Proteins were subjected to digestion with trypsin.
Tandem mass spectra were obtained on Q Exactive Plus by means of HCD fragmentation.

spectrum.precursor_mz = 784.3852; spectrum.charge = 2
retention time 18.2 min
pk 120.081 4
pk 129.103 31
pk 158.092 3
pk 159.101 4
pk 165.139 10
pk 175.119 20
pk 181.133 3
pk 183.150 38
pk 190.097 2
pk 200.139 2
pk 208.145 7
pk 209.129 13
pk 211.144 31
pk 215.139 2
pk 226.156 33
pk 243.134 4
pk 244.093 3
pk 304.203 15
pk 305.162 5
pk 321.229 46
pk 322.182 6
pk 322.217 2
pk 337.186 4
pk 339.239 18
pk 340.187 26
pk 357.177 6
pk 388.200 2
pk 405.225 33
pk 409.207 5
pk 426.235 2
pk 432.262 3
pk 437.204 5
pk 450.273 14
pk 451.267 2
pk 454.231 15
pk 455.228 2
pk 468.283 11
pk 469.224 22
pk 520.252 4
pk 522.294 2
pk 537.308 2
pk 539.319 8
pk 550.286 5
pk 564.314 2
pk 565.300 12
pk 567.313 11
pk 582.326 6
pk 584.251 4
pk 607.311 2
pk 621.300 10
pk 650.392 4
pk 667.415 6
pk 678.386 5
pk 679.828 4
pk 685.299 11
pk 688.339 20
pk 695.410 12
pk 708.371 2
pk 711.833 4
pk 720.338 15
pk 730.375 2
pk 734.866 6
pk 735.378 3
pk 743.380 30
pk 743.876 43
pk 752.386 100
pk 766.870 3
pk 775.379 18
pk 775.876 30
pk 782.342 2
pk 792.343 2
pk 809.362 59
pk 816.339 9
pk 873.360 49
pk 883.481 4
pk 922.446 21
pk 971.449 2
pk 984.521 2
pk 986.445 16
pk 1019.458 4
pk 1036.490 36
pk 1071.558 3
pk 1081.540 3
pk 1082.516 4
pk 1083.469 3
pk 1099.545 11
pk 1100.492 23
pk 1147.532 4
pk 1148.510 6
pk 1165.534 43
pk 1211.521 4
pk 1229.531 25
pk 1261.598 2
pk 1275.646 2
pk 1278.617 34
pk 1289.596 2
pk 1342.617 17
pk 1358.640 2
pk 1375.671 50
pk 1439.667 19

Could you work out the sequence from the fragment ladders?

Precursor m/z = 784.3852, charge = 2+, neutral mass = 1566.756 Da.

We read the y series from the C-terminus, starting from water plus a proton (19.018):
y1 175.119: +156.101 = R
y3 469.224: +294.105 = a gap (could be F + M(+15.99), or M + Y, in either order)
y4 584.251: +115.027 = D
y5 685.299: +101.048 = T
y6 816.339: +131.040 = M
y7 873.360: +57.021 = G
y8 986.445: +113.085 = L/I
y9 1100.492: +114.047 = N
y10 1229.531: +129.039 = E
y11 1342.617: +113.086 = L/I
y12 1439.667: +97.050 = P
From: last y ion; to: whole peptide (MH+); difference: 128.10 = K

Reading from the N-terminal end, the b series starts at a proton (1.007):
b2 226.156: +225.149 = a gap (could be K + P, in either order)
b3 339.239: +113.083 = L/I
b4 468.283: +129.044 = E
b5 582.326: +114.043 = N
b6 695.410: +113.084 = L/I
b8 883.481: +188.071 = a gap (could be G + M, or S + T, in either order)
b9 984.521: +101.040 = T
b10 1099.545: +115.024 = D
MH+ less water exceeds the last b ion by 450.21, corresponding to residues left unassigned

The steps fix KPLENLGMTD[gap 294.105]R, where a mass stands for residues that they leave open. Each L may be isoleucine.

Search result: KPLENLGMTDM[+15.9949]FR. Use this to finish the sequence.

294.105: M[+15.9949]F, 294.104 by calculation
The peptide's calculated mass is 1566.753 Da.

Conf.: firm, 99%
Assigned peaks: 120.08 = imm(F); 158.09 = y1-NH3; 175.12 = y1; 208.15 = b2-H2O; 209.13 = b2-NH3; 226.16 = b2; 305.16 = y2-NH3; 321.23 = b3-H2O; 322.22 = b3-NH3; 339.24 = b3; 340.19 = PLE internal; 357.18 = LEN internal; 405.23 = y3-CH4SO; 450.27 = b4-H2O; 454.23 = PLEN internal; 468.28 = b4; 469.22 = y3; 520.25 = y4-CH4SO; 564.31 = b5-H2O; 565.30 = b5-NH3; 567.31 = PLENL internal; 582.33 = b5; 584.25 = y4; 621.30 = y5-CH4SO; 667.42 = a6; 678.39 = b6-NH3; 685.30 = y5; 688.34 = y12-CH4SO++; 695.41 = b6; 720.34 = y12++; 752.39 = parent-CH4SO++; 775.38 = parent-H2O++; 775.88 = parent-NH3++; 809.36 = y7-CH4SO; 816.34 = y6; 873.36 = y7; 883.48 = b8; 922.45 = y8-CH4SO; 984.52 = b9; 986.45 = y8; 1036.49 = y9-CH4SO; 1071.56 = a10; 1081.54 = b10-H2O; 1082.52 = b10-NH3; 1083.47 = y9-NH3; 1099.55 = b10; 1100.49 = y9; 1165.53 = y10-CH4SO; 1211.52 = y10-H2O; 1229.53 = y10; 1278.62 = y11-CH4SO; 1342.62 = y11; 1375.67 = y12-CH4SO; 1439.67 = y12